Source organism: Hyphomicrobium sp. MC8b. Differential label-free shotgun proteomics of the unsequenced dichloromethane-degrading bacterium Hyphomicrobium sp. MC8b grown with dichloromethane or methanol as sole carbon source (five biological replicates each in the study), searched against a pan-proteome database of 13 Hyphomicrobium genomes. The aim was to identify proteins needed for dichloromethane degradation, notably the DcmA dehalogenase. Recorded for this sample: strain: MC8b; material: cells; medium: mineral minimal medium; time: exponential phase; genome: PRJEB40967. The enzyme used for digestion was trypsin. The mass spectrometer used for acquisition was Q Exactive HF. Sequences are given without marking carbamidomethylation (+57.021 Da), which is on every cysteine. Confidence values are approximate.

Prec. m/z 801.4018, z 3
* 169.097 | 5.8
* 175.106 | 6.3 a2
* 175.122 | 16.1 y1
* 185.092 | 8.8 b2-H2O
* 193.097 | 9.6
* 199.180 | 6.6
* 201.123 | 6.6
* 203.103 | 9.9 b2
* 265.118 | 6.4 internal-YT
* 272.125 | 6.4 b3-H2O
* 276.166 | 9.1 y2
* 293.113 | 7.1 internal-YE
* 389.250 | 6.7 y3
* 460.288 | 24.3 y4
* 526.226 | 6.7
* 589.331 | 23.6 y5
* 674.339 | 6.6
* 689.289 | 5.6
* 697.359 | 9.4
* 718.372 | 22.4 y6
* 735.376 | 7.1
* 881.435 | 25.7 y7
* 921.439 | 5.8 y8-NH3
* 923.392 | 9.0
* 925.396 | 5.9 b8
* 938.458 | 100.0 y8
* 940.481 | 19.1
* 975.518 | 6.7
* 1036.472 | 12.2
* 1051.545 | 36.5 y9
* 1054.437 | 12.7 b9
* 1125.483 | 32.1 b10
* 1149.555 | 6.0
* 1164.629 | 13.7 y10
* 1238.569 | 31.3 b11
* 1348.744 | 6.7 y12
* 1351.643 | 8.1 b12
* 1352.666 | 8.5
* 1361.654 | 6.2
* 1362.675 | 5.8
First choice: TTSFYTSHEALLLGYEEALTR
Chance of being right: 99%
Monoisotopic mass: 2401.1802 Da | Precursor error: +1.4 ppm | Share of listed intensity explained: 76% | Backbone bonds with an ion: 14 of 20 | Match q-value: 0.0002 | From protein: Phospho-2-dehydro-3-deoxyheptonate aldolase (SAMN04488557_4138, A0A1I7NWV3) | Neutral mass: 2401.184 Da